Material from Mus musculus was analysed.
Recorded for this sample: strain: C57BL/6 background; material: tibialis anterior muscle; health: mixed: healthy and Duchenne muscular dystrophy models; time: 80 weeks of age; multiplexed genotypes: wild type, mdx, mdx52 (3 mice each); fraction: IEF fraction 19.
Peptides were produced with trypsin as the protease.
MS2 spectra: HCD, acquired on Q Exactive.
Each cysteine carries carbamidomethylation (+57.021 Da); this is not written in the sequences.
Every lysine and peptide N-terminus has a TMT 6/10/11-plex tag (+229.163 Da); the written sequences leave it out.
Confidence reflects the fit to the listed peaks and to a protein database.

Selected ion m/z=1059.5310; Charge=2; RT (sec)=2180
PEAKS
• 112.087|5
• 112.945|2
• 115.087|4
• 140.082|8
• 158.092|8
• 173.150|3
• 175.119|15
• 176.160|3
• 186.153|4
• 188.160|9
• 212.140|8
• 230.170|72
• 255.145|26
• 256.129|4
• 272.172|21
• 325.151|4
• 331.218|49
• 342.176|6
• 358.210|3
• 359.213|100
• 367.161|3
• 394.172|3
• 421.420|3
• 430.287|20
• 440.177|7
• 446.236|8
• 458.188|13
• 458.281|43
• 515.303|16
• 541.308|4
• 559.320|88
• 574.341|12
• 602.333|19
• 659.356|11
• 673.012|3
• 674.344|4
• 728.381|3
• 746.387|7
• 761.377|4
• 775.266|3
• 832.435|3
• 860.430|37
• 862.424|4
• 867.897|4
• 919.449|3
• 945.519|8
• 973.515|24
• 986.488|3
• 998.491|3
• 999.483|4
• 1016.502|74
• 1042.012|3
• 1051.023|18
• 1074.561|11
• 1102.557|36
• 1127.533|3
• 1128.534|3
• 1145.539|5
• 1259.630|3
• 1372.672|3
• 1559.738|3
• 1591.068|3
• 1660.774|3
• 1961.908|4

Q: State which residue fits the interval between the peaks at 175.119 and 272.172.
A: A difference of 97.053 is observed; it matches proline (P), residue mass 97.053.

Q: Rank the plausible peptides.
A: EVGSGSNLEPGTSDLSSPR - 99%

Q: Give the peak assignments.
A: 175.119 -> y1, 272.172 -> y2, 446.236 -> y4, 559.320 -> y5, 674.344 -> y6, 761.377 -> y7, 862.424 -> y8, 919.449 -> y9, 1016.502 -> y10, 1145.539 -> y11, 1372.672 -> y13, 1660.774 -> y17, 359.213 -> b1, 458.281 -> b2, 515.303 -> b3, 602.333 -> b4, 659.356 -> b5, 746.387 -> b6, 860.430 -> b7, 973.515 -> b8, 1102.557 -> b9, 1559.738 -> b14, 158.092 -> y1-NH3, 255.145 -> y2-NH3, 342.176 -> y3-NH3, 541.308 -> y5-H2O, 998.491 -> y10-H2O, 999.483 -> y10-NH3, 1127.533 -> y11-H2O, 728.381 -> b6-H2O, 331.218 -> a1, 430.287 -> a2, 574.341 -> a4, 832.435 -> a7, 945.519 -> a8, 1074.561 -> a9, 1051.023 -> parent-NH3++, 256.129 -> int PGT, 458.188 -> int PGTSD, 112.087 -> imm(R-NH3), 230.170 -> tag ion, 1128.534 -> y11-H2O isotope